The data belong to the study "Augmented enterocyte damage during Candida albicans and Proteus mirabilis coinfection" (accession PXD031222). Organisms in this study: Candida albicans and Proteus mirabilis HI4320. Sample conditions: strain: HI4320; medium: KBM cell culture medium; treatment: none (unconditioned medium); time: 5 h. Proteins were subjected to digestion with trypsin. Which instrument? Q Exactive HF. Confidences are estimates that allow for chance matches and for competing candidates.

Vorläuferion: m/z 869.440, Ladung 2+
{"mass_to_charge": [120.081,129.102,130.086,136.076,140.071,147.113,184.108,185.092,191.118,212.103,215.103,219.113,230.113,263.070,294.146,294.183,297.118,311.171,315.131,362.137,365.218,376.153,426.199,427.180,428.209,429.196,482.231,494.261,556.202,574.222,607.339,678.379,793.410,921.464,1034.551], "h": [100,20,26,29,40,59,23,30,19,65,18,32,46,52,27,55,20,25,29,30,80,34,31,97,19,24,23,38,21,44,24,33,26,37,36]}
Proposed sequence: QTVDM(+15.99)LIQDALEAFK
Certainty: confident, 99%
PTMs: oxidation on M5
Molecular formula: C76H124N18O26S
Theoretical neutral mass: 1736.8655 Da
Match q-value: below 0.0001
Protein match: Exported protein (PMI2504, B4EWX2)
Observed mass: 1736.865 Da
Ions assigned: y(1)+ (147.113) | y(2)+ (294.183) | y(3)+ (365.218) | y(4)+ (494.261) | y(5)+ (607.339) | y(6)+ (678.379) | y(7)+ (793.410) | y(8)+ (921.464) | y(9)+ (1034.551) | b(2)+ (230.113) | y(1)-H2O+ (129.102) | y(1)-NH3+ (130.086) | b(2)-H2O+ (212.103) | b(3)-H2O+ (311.171) | b(4)-H2O+ (426.199) | b(4)-NH3+ (427.180) | b(5)-NH3+ (574.222) | internal AF-CO (191.118) | internal VD (215.103) | internal AF (219.113) | internal DM(+15.99) (263.070) | internal QDA (315.131) | internal VDM(+15.99) (362.137) | internal DM(+15.99)L (376.153) | internal DALE (429.196) | imm(F) (120.081)